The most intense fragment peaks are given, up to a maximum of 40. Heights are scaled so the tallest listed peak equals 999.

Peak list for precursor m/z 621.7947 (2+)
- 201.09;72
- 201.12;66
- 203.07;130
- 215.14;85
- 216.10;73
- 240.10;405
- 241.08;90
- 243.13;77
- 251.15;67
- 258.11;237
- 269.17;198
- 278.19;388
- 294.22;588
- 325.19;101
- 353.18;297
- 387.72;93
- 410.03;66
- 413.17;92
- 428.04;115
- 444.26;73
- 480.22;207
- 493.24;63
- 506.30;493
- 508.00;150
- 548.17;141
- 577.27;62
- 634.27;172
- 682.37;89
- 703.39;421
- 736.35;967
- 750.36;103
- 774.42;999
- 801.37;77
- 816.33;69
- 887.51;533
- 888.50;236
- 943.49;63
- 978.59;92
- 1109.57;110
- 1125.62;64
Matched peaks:
294.22  y_2
506.30  y_4
801.37  y_6
493.24  y_8^2
258.11  b_2
703.39  y_6-H3PO4
774.42  y_7-H3PO4
387.72  y_7-H3PO4^2
887.51  y_8-H3PO4
444.26  y_8-H3PO4^2
240.10  b_2-H2O
241.08  b_2-NH3
353.18  b_3-H2O
816.33  b_7-H2O
Proposed sequence: EQLAS[+79.9663]QPDLR[+6.0201] (confidence 99%)
Modified residues: phosphorylation on S5 and a heavy SILAC label on R10
Formula: C42[13C]6H82N15O21P
Monoisotopic mass: 1241.5749 Da
Precursor mass error: -0.0 ppm
Bond coverage: 4 of 9
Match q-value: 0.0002
Taxon: Homo sapiens
Precursor neutral mass: 1241.575 Da
Order not shown by the fragments: E1-Q2, L3-A4, S5-Q6, P7-D8, L9-R10

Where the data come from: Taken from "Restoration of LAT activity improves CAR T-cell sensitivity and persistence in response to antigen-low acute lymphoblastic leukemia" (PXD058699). Sample origin: Homo sapiens. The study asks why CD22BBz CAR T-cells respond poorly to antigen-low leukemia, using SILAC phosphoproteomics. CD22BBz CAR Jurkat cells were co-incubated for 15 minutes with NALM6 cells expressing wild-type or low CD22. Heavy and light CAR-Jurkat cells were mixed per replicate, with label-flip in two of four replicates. Proteins were proteolysed with trypsin. Instrument for these spectra: Q Exactive HF-X. Note that fragments of known charge are reported as if singly charged.